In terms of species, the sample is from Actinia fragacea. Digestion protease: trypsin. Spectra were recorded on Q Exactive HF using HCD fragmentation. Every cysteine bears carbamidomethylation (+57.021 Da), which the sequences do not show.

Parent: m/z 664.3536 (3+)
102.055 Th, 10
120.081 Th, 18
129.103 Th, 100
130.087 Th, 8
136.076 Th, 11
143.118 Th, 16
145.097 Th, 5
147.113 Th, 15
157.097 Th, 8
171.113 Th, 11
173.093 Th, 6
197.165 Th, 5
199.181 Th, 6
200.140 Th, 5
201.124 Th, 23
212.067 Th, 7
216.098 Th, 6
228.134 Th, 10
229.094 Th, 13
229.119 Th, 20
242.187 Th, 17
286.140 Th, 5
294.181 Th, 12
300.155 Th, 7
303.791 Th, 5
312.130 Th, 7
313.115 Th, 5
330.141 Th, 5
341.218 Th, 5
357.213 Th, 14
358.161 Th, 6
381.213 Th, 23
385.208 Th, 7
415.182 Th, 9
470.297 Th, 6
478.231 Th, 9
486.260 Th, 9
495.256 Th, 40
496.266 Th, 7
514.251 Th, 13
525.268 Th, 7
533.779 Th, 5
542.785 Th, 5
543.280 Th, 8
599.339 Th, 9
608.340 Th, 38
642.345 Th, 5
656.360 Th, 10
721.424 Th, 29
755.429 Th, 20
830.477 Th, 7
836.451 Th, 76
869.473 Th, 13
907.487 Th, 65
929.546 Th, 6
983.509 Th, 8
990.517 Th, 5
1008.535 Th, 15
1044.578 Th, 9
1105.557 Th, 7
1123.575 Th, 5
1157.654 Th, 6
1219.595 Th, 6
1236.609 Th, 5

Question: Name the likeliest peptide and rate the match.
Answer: {"LKDLEGVNNTADLLNSFK": "99%"}

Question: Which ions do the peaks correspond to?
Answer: 102.055 = imm(E), 120.081 = imm(F), 129.103 = y1-H2O, 130.087 = y1-NH3, 145.097 = int(TA-CO), 147.113 = y1, 157.097 = int(GV), 173.093 = int(TA), 200.140 = int(LN-CO), 201.124 = int(DL-CO), 216.098 = int(NT), 228.134 = int(LN), 229.094 = int(NN), 229.119 = int(DL), 242.187 = b2, 286.140 = int(EGV), 294.181 = y2, 300.155 = int(LEG), 312.130 = int(NNT-H2O), 330.141 = int(NNT), 341.218 = int(LLN), 357.213 = b3, 358.161 = int(DLE), 381.213 = y3, 415.182 = int(DLEG), 470.297 = b4, 478.231 = y4-NH3, 495.256 = y4, 533.779 = b10-H2O 2+, 542.785 = b10 2+, 599.339 = b5, 608.340 = y5, 656.360 = b6, 721.424 = y6, 755.429 = b7, 836.451 = y7, 869.473 = b8, 907.487 = y8, 983.509 = b9, 990.517 = y9-H2O, 1008.535 = y9, 1105.557 = y10-NH3, 1219.595 = y11-NH3